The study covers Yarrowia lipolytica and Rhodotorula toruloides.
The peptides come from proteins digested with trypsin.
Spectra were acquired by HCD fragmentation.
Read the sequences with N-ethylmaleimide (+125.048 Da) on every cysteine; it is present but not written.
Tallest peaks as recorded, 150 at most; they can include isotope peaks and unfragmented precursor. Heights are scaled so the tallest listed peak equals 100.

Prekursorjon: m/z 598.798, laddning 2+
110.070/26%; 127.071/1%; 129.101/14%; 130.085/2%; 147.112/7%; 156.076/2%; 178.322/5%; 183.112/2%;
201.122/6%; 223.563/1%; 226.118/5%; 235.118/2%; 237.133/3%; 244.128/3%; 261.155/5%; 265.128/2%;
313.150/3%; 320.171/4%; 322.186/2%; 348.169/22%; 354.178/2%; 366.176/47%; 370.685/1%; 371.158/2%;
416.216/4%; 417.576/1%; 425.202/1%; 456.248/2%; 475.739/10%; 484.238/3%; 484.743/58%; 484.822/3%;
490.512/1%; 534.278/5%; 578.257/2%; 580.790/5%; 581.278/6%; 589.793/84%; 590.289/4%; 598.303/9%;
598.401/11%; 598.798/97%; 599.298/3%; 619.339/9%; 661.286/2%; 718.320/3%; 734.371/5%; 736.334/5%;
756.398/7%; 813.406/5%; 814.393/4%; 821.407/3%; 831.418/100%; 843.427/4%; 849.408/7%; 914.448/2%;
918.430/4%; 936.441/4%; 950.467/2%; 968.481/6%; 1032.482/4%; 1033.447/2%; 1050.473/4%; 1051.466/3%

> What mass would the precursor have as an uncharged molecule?
1195.581 Da; that is (m/z − 1.00728) times 2.

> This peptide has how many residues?
Length: 11 residues.

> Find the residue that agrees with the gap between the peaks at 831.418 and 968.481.
Subtraction gives 137.063, which matches the residue mass of histidine (H) (137.059).

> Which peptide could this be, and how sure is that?
Q(deam)VHPDTGISNK
Estimated probability: 99%

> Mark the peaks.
[(147.11, "y1"), (261.16, "y2"), (619.34, "y6"), (734.37, "y7"), (831.42, "y8"), (416.22, "y8(2+)"), (968.48, "y9"), (484.74, "y9(2+)"), (534.28, "y10(2+)"), (366.18, "b3"), (578.26, "b5"), (736.33, "b7"), (849.41, "b8"), (425.20, "b8(2+)"), (936.44, "b9"), (1050.47, "b10"), (129.10, "y1-18"), (130.09, "y1-17"), (244.13, "y2-17"), (813.41, "y8-18"), (814.39, "y8-17"), (950.47, "y9-18"), (475.74, "y9-18(2+)"), (348.17, "b3-18"), (661.29, "b6-18"), (718.32, "b7-18"), (918.43, "b9-18"), (1032.48, "b10-18"), (1033.45, "b10-17"), (201.12, "a2"), (589.79, "precursor-18(2+)"), (598.80, "precursor(2+)"), (235.12, "internal HP"), (237.13, "internal VH"), (371.16, "internal PDTG"), (484.24, "internal PDTGI"), (110.07, "immonium H"), (599.30, "precursor(2+) M+1")]

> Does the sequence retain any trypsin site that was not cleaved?
None.